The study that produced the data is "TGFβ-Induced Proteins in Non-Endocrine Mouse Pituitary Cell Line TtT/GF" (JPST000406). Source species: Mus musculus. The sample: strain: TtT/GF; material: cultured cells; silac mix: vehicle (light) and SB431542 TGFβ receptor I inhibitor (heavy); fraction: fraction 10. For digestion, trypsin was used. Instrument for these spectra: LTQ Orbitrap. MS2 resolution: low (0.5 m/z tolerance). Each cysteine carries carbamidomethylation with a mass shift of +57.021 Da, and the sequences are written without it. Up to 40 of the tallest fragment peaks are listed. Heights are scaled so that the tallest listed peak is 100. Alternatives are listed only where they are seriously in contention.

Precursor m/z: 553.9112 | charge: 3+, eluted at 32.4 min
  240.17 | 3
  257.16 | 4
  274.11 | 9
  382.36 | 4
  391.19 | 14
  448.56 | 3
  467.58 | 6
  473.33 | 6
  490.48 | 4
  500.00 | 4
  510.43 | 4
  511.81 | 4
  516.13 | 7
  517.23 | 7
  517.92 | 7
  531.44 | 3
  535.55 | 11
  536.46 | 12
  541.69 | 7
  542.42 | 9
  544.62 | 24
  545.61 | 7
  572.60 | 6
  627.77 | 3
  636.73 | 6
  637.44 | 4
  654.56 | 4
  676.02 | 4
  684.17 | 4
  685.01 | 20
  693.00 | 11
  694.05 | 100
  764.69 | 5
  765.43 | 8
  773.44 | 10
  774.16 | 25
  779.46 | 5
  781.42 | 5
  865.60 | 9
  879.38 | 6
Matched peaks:
240.17	y2
274.11	b2
391.19	y7^2
473.33	y4-17
517.23	b4
636.73	y11^2
637.44	y5
685.01	y12-18^2
694.05	y12^2
774.16	y13^2
781.42	y7
879.38	b7
Proposed peptide: LCNECSDGSFHLSK[Label:13C(6)], high, 99%
PTMs: a heavy SILAC label on K14 | Elemental formula: C61[13C]6H104N20O25S2 | Calculated monoisotopic mass: 1658.7124 Da | Precursor mass error: -0.4 ppm | Bonds covered: 7 of 13 | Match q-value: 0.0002 | Order not shown by the fragments: C5-D7, G8-S9, F10-L12, S13-K14